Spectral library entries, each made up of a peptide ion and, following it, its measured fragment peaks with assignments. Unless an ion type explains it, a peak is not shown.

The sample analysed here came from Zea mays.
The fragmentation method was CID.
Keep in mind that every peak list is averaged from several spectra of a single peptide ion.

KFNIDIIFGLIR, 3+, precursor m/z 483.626
pico 271.170 intens. 7 (y2-NH3)
pico 343.154 intens. 8 (int(NID))
pico 401.280 intens. 6 (y3)
pico 441.275 intens. 4 (y4-NH3)
pico 458.301 intens. 41 (y4)
pico 490.215 intens. 5 (int(FNID))
pico 503.290 intens. 9 (b4)
pico 601.288 intens. 6 (b5-NH3)
pico 605.368 intens. 100 (y5)
pico 618.315 intens. 41 (b5)
pico 703.401 intens. 15 (a6)
pico 714.378 intens. 6 (b6-NH3)
pico 718.451 intens. 26 (y6)
pico 731.399 intens. 56 (b6)
pico 827.459 intens. 4 (b7-NH3)
pico 831.534 intens. 3 (y7)
pico 844.477 intens. 9 (b7)
Probability: 99%

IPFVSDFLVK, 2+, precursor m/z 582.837
pico 245.120 intens. 6 (int(PF))
pico 344.190 intens. 11 (int(PFV))
pico 350.127 intens. 5 (int(SDF))
pico 358.210 intens. 4 (b3)
pico 463.212 intens. 7 (int(SDFL))
pico 506.322 intens. 12 (y4)
pico 526.286 intens. 100 (y9^2+)
pico 546.250 intens. 9 (int(PFVSD))
pico 621.354 intens. 8 (y5)
pico 659.331 intens. 6 (b6)
pico 693.318 intens. 9 (int(PFVSDF))
pico 708.382 intens. 46 (y6)
pico 778.398 intens. 10 (a7)
pico 806.394 intens. 18 (b7)
pico 807.447 intens. 82 (y7)
pico 919.478 intens. 5 (b8)
pico 936.508 intens. 5 (y8-H2O)
pico 954.516 intens. 63 (y8)
pico 1051.569 intens. 31 (y9)
Probability: 99%

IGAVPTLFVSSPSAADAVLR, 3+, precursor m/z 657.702
pico 120.083 intens. 5 (imm(F))
pico 171.111 intens. 5 (b2)
pico 242.152 intens. 27 (b3)
pico 294.184 intens. 5 (int(PTL-H2O))
pico 312.189 intens. 7 (int(PTL))
pico 313.224 intens. 22 (a4)
pico 341.218 intens. 9 (b4)
pico 450.253 intens. 19 (y9^2+)
pico 458.312 intens. 28 (y4)
pico 459.259 intens. 14 (int(PTLF))
pico 573.343 intens. 22 (y5)
pico 644.376 intens. 30 (y6)
pico 652.410 intens. 20 (b7)
pico 715.413 intens. 34 (y7)
pico 799.469 intens. 16 (b8)
pico 802.454 intens. 44 (y8)
pico 803.447 intens. 12 (y8 iso1)
pico 881.478 intens. 3 (y9-H2O)
pico 899.506 intens. 100 (y9)
pico 986.533 intens. 15 (y10)
pico 1073.568 intens. 52 (y11)
pico 1172.626 intens. 4 (y12)
Probability: 99%